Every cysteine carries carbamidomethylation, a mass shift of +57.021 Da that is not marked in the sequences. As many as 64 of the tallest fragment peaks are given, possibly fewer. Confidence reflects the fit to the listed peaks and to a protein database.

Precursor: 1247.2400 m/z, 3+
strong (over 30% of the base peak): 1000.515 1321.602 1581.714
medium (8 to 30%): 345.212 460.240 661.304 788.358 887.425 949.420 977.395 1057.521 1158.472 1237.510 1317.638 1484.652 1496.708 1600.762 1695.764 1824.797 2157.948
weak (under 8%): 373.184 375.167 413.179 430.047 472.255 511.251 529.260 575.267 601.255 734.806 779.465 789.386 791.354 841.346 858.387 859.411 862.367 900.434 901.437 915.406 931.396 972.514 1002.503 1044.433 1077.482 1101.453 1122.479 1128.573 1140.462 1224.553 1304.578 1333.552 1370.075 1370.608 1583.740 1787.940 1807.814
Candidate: DGDKLCVVLGPYGPEWQENPYPFQCTIDDPTK with an M+1 precursor
ID confidence: 0.85
PTMs: only the fixed ones; Bond coverage: 19 of 31; Protein match: Sorting nexin-18 (SNX18, Q96RF0); Position in protein: 254-285; Precursor neutral mass: 3738.698 Da (M+1 peak)
Explained peaks:
345.212	y3+
373.184	int. PFQ
375.167	int. NPY
413.179	int. PEW
460.240	y4+
472.255	int. LCVV
511.251	b5-H2O+
529.260	b5+
575.267	y5+
661.304	y11++
788.358	b7+
789.386	y7+
791.354	y13++
887.425	b8+
931.396	y8-H2O+
949.420	y8+
972.514	a9+
1000.515	b9+
1057.521	b10+
1077.482	y9+
1224.553	y10+
1304.578	y11-NH3+
1317.638	b12+
1321.602	y11+
1370.075	y23++
1484.652	y12+
1581.714	y13+
1583.740	b15-NH3+
1600.762	b15+
1695.764	y14+
1824.797	y15+
2157.948	b19+

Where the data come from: organism=Homo sapiens. Experimental condition: run type: fraction series; material: primary fibroblasts, quiescent; genotype: mixed 1:1: Atg5 knockout and wild type with vector; method: SILAC 13C6 Arg/Lys heavy (wild type) vs light (Atg5-/-), high-pH fractionation, Q Exactive; silac mix: heavy wild type plus vector, light Atg5-/-; fraction: fraction 5. Digestion protease: trypsin. Frag. method: HCD.